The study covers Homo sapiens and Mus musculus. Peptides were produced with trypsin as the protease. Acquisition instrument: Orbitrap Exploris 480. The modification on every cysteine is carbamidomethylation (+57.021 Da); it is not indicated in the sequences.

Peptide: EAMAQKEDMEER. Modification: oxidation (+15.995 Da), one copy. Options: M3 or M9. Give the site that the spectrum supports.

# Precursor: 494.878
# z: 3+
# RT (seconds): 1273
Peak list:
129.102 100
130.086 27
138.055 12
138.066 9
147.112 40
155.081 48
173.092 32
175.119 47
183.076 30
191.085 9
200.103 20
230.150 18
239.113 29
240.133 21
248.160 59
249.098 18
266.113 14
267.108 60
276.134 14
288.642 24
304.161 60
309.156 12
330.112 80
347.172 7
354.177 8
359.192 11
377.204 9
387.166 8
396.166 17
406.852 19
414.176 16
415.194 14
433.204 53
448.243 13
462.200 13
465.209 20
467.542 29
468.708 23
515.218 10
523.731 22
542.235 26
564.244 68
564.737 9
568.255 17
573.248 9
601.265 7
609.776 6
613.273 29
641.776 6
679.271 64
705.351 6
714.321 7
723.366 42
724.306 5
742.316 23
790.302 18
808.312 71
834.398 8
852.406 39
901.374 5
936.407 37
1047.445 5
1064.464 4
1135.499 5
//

The site is M3, and the peptide is written EAM[Oxidation]AQKEDMEER. Placement on M3 fits y_4 at 564.244, y_5 at 679.271 and y_6 at 808.312; placement on M9 does not.

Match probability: 0.99
Ions assigned: 330.11: b_3-H2O, 808.31: y_6, 564.24: y_4, 679.27: y_5, 304.16: y_2, 433.20: y_3, 175.12: y_1, 936.41: y_7, 173.09: a_2, 183.08: b_2-H2O, 468.71: y_7++, 523.73: y_8-H2O++, 200.10: AQ internal, 790.30: y_6-H2O, 568.26: y_9++, 415.19: y_3-H2O, 641.78: y_10++, 609.78: y_10-CH4SO++, 901.37: b_8-H2O, 1135.50: y_9, 1047.45: y_8-NH3, 1064.46: y_8
Likely interfering peptide: HEFQAETK/2 at m/z 495.24, with 147.11: y_1, 248.16: y_2, 267.11: b_2, 377.20: y_3, 414.18: b_3, 448.24: y_4, 542.24: b_4, 613.27: b_5, 723.37: y_6, 742.32: b_6, 852.41: y_7